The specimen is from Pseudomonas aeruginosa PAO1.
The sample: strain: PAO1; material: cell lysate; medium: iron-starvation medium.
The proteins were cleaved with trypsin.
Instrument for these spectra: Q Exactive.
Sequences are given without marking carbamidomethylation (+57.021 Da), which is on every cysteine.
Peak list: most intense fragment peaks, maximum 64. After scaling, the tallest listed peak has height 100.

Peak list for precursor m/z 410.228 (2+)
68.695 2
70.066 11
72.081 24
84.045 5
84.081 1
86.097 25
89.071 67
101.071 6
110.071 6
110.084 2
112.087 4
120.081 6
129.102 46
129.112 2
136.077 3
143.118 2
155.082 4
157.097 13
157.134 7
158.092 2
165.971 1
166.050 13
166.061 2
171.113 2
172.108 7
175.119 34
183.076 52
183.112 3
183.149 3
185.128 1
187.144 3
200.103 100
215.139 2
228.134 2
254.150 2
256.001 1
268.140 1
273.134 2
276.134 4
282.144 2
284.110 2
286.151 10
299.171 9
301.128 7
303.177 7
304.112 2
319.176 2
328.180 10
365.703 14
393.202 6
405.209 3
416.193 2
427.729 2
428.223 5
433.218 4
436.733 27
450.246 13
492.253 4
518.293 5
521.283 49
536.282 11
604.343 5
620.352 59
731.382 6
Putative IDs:
1) AQVAFQR | 99%
Formula: C36H58N12O10
Calculated mass: 818.4399 Da
Bond coverage: 5 of 6
Source protein: Pyoverdine biosynthesis protein PvdE (pvdE, Q9I183)
Position in protein: 300-306
Organism: Pseudomonas aeruginosa
Observed mass: 818.441 Da
Residues the ladder does not order: A1-Q2
Identified fragments: 72.081 -> imm V | 84.045 -> imm Q-NH3 | 101.071 -> imm Q | 112.087 -> imm R-NH3 | 120.081 -> imm F | 129.112 -> imm R | 143.118 -> internal VA-CO | 158.092 -> y1-NH3 | 171.113 -> internal VA | 172.108 -> a2 | 175.119 -> y1 | 183.076 -> b2-NH3 | 200.103 -> b2 | 228.134 -> internal QV | 276.134 -> internal FQ | 282.144 -> b3-NH3 | 286.151 -> y2-NH3 | 299.171 -> b3 | 303.177 -> y2 | 433.218 -> y3-NH3 | 450.246 -> y3 | 521.283 -> y4 | 620.352 -> y5 | 731.382 -> y6-NH3